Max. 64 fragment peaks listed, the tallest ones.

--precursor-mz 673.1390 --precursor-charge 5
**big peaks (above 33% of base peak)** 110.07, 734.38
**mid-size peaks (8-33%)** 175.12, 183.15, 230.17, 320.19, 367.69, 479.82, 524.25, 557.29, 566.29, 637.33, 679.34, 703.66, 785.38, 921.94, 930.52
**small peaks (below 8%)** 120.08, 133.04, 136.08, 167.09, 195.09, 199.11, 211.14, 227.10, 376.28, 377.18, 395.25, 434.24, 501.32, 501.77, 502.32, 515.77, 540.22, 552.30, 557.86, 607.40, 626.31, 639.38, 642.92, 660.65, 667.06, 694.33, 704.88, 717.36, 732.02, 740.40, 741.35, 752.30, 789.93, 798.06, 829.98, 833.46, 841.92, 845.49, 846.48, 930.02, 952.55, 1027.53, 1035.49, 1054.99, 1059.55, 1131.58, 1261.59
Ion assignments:
m/z 175.12: y1
m/z 377.18: y3
m/z 524.25: y4
m/z 637.33: y5
m/z 734.38: y6
m/z 367.69: y6++
m/z 833.46: y7
m/z 1027.53: y9
m/z 195.09: b2
m/z 639.38: b4
m/z 320.19: b4++
m/z 434.24: b6++
m/z 515.77: b7++
m/z 1131.58: b8
m/z 566.29: b8++
m/z 679.34: b10++
m/z 785.38: b12++
m/z 841.92: b13++
m/z 921.94: b14++
m/z 660.65: b15+++
m/z 1054.99: b16++
m/z 703.66: b16+++
m/z 741.35: b17+++
m/z 798.06: b19+++
m/z 717.36: y6-NH3
m/z 557.29: b8-H2O++
m/z 167.09: a2
m/z 183.15: internal-PL-CO
m/z 199.11: internal-TP
m/z 211.14: internal-PL
m/z 227.10: internal-PE
m/z 502.32: internal-GSK[TMT6plex]
m/z 540.22: internal-IC[Carbamidomethyl]HE
m/z 752.30: internal-PDIC[Carbamidomethyl]HE
m/z 110.07: imm. H
m/z 120.08: imm. F
m/z 133.04: imm. C(cam)
m/z 136.08: imm. Y
m/z 230.17: tag ion
Match: HGSK[TMT6plex]PMYTPEPDIC[Carbamidomethyl]HELLGHVPLFSDR 0.99
Modified residues: a TMT 6/10/11-plex tag on K4 and carbamidomethylation on C14
Calculated monoisotopic mass: 3360.6586 Da
Error: -0.0 ppm
Matched intensity: 81%
Backbone bonds with an ion: 20 of 26
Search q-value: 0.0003
Protein: Phenylalanine-4-hydroxylase (Pah, P16331)
Measured neutral mass: 3360.659 Da

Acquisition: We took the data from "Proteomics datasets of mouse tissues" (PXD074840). Taxonomy: Mus musculus. The protease used was trypsin. Instrument: Orbitrap Exploris 240; fragmentation: HCD.